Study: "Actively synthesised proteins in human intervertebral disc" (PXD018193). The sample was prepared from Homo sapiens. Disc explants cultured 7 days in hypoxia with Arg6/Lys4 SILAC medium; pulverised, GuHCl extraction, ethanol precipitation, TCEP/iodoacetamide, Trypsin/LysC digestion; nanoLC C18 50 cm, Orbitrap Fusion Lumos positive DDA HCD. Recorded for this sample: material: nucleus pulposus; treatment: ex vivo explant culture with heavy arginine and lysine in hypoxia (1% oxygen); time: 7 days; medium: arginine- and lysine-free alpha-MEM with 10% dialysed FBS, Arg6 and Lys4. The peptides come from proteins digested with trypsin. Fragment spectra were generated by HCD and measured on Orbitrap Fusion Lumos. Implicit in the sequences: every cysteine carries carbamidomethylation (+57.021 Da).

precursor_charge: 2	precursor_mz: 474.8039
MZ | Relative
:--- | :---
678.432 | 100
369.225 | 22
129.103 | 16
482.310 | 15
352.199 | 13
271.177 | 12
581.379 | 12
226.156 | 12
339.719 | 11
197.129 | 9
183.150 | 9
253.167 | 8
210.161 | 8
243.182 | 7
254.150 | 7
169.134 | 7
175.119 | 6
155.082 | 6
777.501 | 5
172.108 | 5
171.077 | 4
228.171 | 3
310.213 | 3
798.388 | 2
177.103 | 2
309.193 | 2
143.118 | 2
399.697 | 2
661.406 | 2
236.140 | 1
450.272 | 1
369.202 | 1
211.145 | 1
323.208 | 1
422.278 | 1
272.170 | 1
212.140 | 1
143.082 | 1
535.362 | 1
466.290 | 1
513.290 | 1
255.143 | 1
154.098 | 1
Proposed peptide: [+43.0058]-KVPVIPPR
Confidence: good
Alternatives: none in contention
Formula: C44H77N13O10; Calculated mass: 947.5916 Da; Explained intensity: 79%; Taxon: Homo sapiens; Stretches of unproven order: none
Marked peaks: 169.134 -> int VP-CO, 172.108 -> b_1, 175.119 -> y_1, 183.150 -> int IP-CO, 197.129 -> int VP, 211.145 -> int IP, 243.182 -> a_2, 253.167 -> b_2-H2O, 254.150 -> b_2-NH3, 255.143 -> y_2-NH3, 271.177 -> b_2, 272.170 -> y_2, 310.213 -> int PVI, 339.719 -> y_6++, 352.199 -> y_3-NH3, 369.225 -> y_3, 450.272 -> b_4-NH3, 466.290 -> parent-NH3++, 482.310 -> y_4, 581.379 -> y_5, 661.406 -> y_6-NH3, 678.432 -> y_6, 777.501 -> y_7